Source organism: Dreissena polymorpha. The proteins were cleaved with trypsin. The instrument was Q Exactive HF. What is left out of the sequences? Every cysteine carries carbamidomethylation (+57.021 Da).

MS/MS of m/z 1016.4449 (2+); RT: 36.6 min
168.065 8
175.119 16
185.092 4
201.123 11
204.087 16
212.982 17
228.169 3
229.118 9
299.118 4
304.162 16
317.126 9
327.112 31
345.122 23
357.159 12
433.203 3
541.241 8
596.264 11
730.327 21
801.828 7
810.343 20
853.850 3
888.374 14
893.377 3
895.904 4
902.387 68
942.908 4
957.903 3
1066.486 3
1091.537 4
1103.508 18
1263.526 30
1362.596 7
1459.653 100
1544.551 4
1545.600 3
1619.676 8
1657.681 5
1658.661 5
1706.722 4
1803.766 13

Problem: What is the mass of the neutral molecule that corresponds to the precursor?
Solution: 2030.875 Da, where the mass equals 2 times (m/z − 1.00728).

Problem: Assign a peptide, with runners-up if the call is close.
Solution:
1. VEPSCPVCSKYEYEER (99%)

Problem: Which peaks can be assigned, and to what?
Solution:
175.119  y1
304.162  y2
433.203  y3
596.264  y4
888.374  y6
1103.508  y8
1263.526  y9
1362.596  y10
1459.653  y11
730.327  y11++
1619.676  y12
810.343  y12++
1706.722  y13
853.850  y13++
1803.766  y14
902.387  y14++
229.118  b2
801.828  y12-NH3++
893.377  y14-H2O++
957.903  y15-H2O++
201.123  a2
185.092  internal PS
327.112  internal PSC-H2O
345.122  internal PSC
357.159  internal CPV
541.241  internal PSCPV

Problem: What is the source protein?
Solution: C1q domain-containing protein (DPMN_192709, A0A9D4BFD0), residues 20 to 35.

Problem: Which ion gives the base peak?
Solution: m/z 1459.653 is identified as y11, representing the last 11 residues (PVCSKYEYEER), charge 1+.